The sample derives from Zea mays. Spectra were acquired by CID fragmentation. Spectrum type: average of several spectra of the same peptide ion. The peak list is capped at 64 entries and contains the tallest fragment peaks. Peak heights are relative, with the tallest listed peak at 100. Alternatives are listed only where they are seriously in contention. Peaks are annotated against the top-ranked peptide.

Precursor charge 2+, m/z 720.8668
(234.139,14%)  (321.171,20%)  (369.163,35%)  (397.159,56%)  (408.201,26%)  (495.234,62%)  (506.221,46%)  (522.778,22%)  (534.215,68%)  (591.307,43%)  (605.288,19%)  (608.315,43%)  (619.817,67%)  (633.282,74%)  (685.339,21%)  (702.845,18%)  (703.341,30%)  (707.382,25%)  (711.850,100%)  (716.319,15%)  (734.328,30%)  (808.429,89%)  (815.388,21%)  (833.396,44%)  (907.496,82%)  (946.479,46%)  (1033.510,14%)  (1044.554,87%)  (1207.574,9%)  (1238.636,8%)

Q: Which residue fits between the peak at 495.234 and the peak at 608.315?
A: The gap comes to 113.081. The residue that fits is leucine or isoleucine (L/I), residue mass 113.084.

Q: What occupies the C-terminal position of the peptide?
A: It is lysine (K).

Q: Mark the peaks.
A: 234.139: y2 +SK | 321.171: y3 +S | 408.201: y4 +S | 495.234: y5 +S | 608.315: y6 +I | 707.382: y7 +V | 808.429: y8 +T | 907.496: y9 +V | 1044.554: y10 +H | 522.778: y10²⁺ | 591.307: y11²⁺ +H | 1238.636: y12 +G | 619.817: y12²⁺ | 685.339: y13²⁺ +M | 397.159: b4 | 534.215: b5 +H | 633.282: b6 +V | 734.328: b7 +T | 833.396: b8 +V | 946.479: b9 +I | 1033.510: b10 +S | 1207.574: b12 +SS | 716.319: b7-H2O | 815.388: b8-H2O | 369.163: a4 | 506.221: a5 | 605.288: a6 | 711.850: precursor-H2O²⁺

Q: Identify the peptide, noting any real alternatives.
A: AMGHHVTVISSSSK (0.99)

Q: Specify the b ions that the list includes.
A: b4, b5, b6, b7, b8, b9, b10 and b12.

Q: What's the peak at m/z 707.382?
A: Assignment for m/z 707.382: y7, i.e. the last 7 residues (VISSSSK), charge 1+.